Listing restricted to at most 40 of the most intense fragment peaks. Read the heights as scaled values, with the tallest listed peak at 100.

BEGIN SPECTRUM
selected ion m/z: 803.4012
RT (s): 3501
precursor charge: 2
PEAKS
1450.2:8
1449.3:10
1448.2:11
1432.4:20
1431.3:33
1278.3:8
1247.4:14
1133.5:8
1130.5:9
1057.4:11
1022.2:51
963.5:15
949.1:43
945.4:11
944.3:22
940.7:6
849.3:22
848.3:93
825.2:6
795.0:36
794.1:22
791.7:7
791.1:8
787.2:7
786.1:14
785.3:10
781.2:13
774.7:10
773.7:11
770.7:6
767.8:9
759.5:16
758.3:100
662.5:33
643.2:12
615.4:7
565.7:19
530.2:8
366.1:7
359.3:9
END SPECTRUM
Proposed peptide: [+229.1629]-ENGIN[+0.9840]GELTSADR, 0.99
Modified residues: a TMT 6/10/11-plex tag on the N-terminus and deamidation on N5
Error: +2.1 ppm
Intensity explained: 61%
Backbone bonds with an ion: 9 of 12
Annotation: 359.3 b1; 530.2 b3; 643.2 b4; 662.5 y6; 758.3 b5; 759.5 b5 isotope; 791.1 y7; 794.1 prec-H2O²⁺; 848.3 y8; 849.3 y8 isotope; 944.3 b7; 945.4 b7 isotope; 963.5 y9; 1057.4 b8; 1130.5 a9; 1133.5 y11; 1247.4 y12; 1431.3 b12; 1432.4 b12 isotope

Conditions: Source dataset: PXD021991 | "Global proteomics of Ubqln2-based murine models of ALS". The study covers Homo sapiens and Mus musculus. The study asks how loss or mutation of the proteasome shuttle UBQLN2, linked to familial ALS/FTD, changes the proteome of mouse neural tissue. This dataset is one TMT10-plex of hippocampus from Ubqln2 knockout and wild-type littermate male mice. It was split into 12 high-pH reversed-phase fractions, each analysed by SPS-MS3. The digestion used trypsin. Fragmentation mode: CID. Fragment masses are of low resolution, good to about 0.5 m/z.